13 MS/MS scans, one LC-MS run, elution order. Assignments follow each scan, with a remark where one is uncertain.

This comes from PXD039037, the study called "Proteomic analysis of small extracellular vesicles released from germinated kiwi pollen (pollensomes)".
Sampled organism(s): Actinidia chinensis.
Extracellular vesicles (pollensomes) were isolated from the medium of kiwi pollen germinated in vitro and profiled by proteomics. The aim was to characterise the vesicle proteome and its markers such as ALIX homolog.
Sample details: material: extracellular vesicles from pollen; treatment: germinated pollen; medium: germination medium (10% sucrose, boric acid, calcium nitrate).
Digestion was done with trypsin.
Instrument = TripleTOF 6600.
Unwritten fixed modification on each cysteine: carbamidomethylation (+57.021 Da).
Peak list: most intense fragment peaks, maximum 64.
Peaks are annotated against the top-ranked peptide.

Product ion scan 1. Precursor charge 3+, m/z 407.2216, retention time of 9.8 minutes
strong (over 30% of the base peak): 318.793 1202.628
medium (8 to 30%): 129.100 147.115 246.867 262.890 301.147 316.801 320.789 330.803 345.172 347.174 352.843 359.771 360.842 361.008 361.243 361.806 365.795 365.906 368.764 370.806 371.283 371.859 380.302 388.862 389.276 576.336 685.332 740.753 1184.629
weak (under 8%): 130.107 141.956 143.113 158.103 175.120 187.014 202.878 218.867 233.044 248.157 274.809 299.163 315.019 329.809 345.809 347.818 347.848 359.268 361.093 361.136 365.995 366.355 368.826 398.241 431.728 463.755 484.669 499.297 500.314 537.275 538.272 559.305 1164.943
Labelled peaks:
* 129.100 = b2^2+
* 147.115 = y1
* 248.157 = y2
* 361.243 = y3
* 537.275 = b9^2+
* 559.305 = y5-17
* 576.336 = y5
Best hit: KKEEESQLTK
Probability correct: 70%

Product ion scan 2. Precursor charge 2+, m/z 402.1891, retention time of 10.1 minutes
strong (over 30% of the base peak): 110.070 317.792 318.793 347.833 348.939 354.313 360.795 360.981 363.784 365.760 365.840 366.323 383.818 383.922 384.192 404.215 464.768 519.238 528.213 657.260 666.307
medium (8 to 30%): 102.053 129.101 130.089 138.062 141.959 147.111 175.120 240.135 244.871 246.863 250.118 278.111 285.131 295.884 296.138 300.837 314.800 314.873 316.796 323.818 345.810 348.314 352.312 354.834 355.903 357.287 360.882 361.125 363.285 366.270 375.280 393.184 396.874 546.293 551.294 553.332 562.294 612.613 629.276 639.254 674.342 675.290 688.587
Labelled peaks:
* 102.053 = imm(E)
* 110.070 = imm(H)
* 129.101 = y1-18
* 147.111 = y1
* 285.131 = b2
* 393.184 = precursor-18^2+
* 404.215 = y4
* 519.238 = y5
* 528.213 = b5
* 639.254 = b6-18
* 657.260 = b6
* 666.307 = y6
Best hit: HFDGAEK
Probability correct: 80%

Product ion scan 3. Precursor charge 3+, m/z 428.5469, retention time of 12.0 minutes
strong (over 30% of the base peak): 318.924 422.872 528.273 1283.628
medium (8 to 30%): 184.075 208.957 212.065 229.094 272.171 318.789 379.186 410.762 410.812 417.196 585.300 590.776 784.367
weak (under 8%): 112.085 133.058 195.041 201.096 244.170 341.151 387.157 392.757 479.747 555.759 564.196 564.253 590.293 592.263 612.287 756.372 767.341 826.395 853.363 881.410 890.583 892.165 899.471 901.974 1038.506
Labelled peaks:
* 201.096 = a2
* 212.065 = b2-17
* 229.094 = b2
* 272.171 = y2
* 422.872 = precursor-17^3+
* 479.747 = y7^2+
* 528.273 = y8^2+
* 564.253 = b5
* 585.300 = y9^2+
* 1038.506 = y8-17
* 1283.628 = precursor
Best hit: NNPTHYREPR
Probability correct: 90%
Explained intensity: 55%

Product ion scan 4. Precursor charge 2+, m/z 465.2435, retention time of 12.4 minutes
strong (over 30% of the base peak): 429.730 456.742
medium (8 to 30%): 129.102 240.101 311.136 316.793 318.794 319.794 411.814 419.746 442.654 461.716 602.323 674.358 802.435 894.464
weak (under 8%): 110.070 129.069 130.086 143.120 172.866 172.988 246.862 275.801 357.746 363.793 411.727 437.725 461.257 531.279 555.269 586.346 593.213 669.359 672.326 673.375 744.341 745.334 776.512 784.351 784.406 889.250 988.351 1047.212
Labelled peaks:
* 240.101 = b2-17
* 311.136 = b3-17
* 531.279 = y5
* 602.323 = y6
* 673.375 = y7
* 784.406 = y8-17
Best hit: QQAAAVADR
Probability correct: 70%

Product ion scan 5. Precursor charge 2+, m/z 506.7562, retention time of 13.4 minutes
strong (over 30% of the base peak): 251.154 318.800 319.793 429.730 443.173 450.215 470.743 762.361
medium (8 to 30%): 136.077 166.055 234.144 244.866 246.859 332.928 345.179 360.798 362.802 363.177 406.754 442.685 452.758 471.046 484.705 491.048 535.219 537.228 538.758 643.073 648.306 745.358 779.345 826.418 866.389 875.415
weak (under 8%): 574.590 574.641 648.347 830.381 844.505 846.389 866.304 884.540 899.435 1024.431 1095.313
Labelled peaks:
* 234.144 = y2
* 251.154 = b2
* 345.179 = y3-18
* 450.215 = y8^2+
* 762.361 = y7
* 866.389 = b8
* 899.435 = y8
Best hit: LHNLGDESK
Probability correct: 35%

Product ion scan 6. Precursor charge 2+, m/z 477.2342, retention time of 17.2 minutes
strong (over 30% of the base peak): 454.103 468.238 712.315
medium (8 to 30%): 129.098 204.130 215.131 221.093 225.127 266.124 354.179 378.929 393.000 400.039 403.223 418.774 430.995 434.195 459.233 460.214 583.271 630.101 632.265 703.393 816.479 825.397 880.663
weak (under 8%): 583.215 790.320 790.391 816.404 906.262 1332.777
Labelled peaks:
* 225.127 = b2-17
* 468.238 = y4
* 583.271 = y5
* 632.265 = b5-17
* 712.315 = y6
* 790.320 = b7-17
* 825.397 = y7
Best hit: QLEDYSAK
Probability correct: 90%
Explained intensity: 39%

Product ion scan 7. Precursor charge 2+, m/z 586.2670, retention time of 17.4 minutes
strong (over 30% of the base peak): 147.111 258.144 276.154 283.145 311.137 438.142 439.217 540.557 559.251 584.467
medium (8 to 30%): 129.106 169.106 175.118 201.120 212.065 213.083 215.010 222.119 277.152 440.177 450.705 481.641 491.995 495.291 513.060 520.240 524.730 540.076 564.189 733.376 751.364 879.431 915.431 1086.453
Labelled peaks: nothing assigned
Best hit: unidentified

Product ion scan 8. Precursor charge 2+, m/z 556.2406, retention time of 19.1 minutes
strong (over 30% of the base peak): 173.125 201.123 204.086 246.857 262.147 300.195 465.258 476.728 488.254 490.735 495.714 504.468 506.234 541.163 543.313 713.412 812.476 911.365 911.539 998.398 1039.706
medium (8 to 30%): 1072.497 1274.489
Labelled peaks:
* 173.125 = a2
* 201.123 = b2
* 911.365 = y8
* 998.398 = y9
Best hit: ISDMNMDASK
Probability correct: 60%

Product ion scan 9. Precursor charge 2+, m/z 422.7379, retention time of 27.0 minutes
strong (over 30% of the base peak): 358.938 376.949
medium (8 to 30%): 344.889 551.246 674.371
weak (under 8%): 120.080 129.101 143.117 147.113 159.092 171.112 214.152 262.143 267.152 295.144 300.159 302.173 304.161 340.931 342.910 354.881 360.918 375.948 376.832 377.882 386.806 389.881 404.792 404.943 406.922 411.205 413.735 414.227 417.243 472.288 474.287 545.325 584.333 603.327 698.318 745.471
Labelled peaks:
* 129.101 = y1-18
* 143.117 = a2
* 147.113 = y1
* 171.112 = b2
* 262.143 = y2
* 300.159 = b3
* 413.735 = precursor-18^2+
* 414.227 = precursor-17^2+
* 474.287 = y4
* 545.325 = y5
* 674.371 = y6
Best hit: GLEAVLDK
Probability correct: 50%

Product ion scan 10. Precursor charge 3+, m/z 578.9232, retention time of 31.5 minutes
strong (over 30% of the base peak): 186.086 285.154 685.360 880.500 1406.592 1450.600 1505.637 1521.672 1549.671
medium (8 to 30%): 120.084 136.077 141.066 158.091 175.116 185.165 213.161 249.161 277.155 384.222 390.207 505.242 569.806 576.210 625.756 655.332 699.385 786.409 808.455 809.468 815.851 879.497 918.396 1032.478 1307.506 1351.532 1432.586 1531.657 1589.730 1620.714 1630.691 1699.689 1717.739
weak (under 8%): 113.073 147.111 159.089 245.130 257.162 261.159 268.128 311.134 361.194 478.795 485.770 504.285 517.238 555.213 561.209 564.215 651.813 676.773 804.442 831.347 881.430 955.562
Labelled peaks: nothing assigned
Best hit: none found

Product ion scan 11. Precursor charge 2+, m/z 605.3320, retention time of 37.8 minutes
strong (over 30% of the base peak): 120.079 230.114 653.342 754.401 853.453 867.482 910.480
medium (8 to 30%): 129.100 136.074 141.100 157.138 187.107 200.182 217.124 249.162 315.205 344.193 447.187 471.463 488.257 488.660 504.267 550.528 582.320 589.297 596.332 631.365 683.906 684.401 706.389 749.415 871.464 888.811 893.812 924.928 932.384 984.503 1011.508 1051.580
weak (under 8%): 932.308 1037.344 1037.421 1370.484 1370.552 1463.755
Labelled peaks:
* 136.074 = imm(Y)
* 230.114 = b3
* 596.332 = precursor-18^2+
* 653.342 = y5
* 754.401 = y6
* 867.482 = y7
* 1051.580 = y9
Best hit: SAAIITAYLMR
Probability correct: 70%

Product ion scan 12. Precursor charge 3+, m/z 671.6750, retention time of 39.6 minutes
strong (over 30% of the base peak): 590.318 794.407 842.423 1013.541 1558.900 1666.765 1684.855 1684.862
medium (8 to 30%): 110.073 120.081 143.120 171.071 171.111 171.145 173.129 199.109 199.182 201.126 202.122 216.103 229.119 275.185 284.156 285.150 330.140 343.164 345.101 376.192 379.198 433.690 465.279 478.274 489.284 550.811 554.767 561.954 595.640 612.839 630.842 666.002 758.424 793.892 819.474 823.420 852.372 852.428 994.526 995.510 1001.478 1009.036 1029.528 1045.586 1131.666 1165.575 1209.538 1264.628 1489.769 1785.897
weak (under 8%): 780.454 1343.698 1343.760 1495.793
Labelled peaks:
* 110.073 = imm(H)
* 120.081 = imm(F)
* 201.126 = a2
* 229.119 = b2
* 478.274 = y4
* 561.954 = y15^3+
* 666.002 = precursor-17^3+
* 793.892 = y14^2+
* 819.474 = y7
* 842.423 = y15^2+
* 1013.541 = y9
* 1489.769 = y13
Best hit: DLTPPFVDDGHLEVVGFR
Probability correct: 90%
Explained intensity: 22%

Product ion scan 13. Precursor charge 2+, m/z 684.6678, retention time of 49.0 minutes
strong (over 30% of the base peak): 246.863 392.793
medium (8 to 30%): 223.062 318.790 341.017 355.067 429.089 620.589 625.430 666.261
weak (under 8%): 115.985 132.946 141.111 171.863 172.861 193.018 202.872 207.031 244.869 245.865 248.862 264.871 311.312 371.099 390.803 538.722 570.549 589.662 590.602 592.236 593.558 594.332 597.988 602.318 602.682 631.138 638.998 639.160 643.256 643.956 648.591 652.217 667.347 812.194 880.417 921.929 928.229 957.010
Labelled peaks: nothing assigned
Best hit: none found